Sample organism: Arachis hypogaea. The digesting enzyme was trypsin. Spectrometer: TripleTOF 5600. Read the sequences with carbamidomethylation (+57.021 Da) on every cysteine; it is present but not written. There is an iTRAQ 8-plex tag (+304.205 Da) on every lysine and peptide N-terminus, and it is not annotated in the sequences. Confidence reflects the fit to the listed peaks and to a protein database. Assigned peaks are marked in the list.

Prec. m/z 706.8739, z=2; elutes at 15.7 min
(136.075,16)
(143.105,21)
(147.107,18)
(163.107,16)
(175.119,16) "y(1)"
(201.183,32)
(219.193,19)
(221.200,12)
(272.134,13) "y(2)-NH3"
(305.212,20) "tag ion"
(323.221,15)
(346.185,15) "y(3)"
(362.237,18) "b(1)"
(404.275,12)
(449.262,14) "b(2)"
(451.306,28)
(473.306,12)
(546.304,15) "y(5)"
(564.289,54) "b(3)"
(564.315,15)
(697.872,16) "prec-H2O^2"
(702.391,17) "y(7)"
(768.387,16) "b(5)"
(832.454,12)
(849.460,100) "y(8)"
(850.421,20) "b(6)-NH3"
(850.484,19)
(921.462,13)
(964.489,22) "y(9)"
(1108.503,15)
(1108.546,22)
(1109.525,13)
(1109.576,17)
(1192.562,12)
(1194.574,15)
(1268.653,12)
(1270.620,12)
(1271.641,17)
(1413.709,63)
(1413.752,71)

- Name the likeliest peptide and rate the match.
  1) GSN(deam)FGVSIGNR	99%

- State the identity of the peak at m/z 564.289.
  The signal at m/z 564.289 corresponds to b(3), namely the first 3 residues (GSN), charge 1+.

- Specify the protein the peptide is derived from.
  3-cyanoalanine hydratase (Ahy_B03g066445, A0A445A437), residues 80 to 90 (not unique: other genes encoding it, 1).